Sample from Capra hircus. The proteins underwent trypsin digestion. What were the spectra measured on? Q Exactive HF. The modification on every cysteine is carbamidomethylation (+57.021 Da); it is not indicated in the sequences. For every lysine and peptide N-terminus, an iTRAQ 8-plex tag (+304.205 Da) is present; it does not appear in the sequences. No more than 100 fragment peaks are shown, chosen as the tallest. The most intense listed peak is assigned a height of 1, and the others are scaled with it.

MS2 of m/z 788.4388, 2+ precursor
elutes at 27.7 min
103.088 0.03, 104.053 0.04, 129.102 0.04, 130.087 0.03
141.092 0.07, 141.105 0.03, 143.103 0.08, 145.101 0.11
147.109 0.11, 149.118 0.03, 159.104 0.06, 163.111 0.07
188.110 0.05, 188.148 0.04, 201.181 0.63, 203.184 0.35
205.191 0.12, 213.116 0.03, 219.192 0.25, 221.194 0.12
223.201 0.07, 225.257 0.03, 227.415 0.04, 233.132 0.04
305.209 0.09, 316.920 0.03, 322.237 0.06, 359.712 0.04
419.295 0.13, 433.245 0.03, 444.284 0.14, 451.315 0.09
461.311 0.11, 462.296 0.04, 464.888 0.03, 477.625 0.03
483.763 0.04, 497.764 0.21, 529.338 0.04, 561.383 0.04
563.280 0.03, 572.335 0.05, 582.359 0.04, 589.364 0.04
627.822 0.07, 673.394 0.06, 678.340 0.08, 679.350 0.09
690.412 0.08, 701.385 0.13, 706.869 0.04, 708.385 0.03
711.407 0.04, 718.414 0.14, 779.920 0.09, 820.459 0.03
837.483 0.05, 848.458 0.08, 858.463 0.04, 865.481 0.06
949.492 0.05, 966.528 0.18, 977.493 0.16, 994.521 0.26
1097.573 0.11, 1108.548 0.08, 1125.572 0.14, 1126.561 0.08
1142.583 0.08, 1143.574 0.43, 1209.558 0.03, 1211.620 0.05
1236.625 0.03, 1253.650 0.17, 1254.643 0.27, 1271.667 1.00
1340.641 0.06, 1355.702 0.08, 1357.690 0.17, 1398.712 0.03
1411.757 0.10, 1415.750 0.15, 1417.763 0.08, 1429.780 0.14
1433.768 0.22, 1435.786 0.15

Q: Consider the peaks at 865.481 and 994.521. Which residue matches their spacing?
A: gap=129.040; residue=glutamate (E); residue mass=129.043

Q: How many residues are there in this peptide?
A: Number of residues: 7.

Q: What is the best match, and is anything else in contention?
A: RQEFEMK - almost certain

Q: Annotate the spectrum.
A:
mz,ion
451.315,y1
582.359,y2
711.407,y3
858.463,y4
461.311,b1
589.364,b2
718.414,b3
865.481,b4
433.245,b4++
994.521,b5
497.764,b5++
1125.572,b6
563.280,b6++
1097.573,y6-H2O
572.335,b2-NH3
701.385,b3-NH3
848.458,b4-NH3
977.493,b5-NH3
1108.548,b6-NH3
561.383,a2
690.412,a3
837.483,a4
966.528,a5
779.920,prec-NH3++
104.053,immonium M
305.209,intact tag

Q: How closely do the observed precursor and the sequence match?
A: Computed m/z 788.4423, giving -4.4 ppm error.

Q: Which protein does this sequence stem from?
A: Alpha-2-macroglobulin (A2M, Q7SIH1, Bos taurus), residues 313 to 319; the same sequence is also encoded elsewhere (other genes: 4).

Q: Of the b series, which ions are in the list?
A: b1, b2, b3, b4, b5 and b6.

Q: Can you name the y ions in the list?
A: y1, y2, y3 and y4.